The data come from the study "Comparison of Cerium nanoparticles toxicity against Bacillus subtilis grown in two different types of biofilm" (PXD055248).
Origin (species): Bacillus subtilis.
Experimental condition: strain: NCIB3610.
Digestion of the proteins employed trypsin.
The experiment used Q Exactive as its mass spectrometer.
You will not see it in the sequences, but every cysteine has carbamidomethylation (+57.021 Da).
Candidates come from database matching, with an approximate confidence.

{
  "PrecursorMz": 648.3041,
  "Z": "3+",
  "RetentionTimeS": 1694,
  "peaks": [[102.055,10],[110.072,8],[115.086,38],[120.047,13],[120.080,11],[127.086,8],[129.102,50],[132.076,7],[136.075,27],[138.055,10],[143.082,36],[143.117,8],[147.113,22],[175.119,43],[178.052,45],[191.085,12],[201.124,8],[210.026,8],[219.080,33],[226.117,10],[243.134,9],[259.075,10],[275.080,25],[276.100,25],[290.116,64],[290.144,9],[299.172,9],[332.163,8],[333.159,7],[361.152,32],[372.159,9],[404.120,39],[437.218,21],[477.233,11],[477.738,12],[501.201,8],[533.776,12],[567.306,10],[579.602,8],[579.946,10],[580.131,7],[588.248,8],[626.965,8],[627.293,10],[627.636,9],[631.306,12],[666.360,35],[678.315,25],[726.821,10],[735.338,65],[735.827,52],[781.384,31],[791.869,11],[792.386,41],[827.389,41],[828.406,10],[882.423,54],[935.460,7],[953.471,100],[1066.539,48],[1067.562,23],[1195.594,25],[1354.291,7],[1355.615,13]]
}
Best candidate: AAM(ox)ALNCEIATDTKFDR (99%)
Modifications: oxidation on M3
Molecular formula: C80H131N23O29S2
Theoretical neutral mass: 1941.8924 Da
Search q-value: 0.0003
Measured neutral mass: 1941.890 Da
Peak assignments: {"y8": 953.471, "y12^2": 735.338, "b3": 290.116, "y7": 882.423, "y9": 1066.539, "y1": 175.119, "b15^2": 827.389, "int(NCE)": 404.120, "a2": 115.086, "b2": 143.082, "y5": 666.360, "int(AM(ox))": 219.080, "b4": 361.152, "y6": 781.384, "int(NC)": 275.080, "y10": 1195.594, "y11^2": 678.315, "y3": 437.218, "y11": 1355.615, "y8^2 iso1": 477.738, "y9^2": 533.776, "int(AM(ox)-CO)": 191.085, "y13^2": 791.869, "y8^2": 477.233, "Imm-F": 120.080, "Imm-E": 102.055, "b3-CH4SO": 226.117, "y12-NH3^2": 726.821, "int(ALN)": 299.172, "int(EI)": 243.134, "y2": 290.144, "int(M(ox)AL)": 332.163, "y8-H2O": 935.460, "a4": 333.159}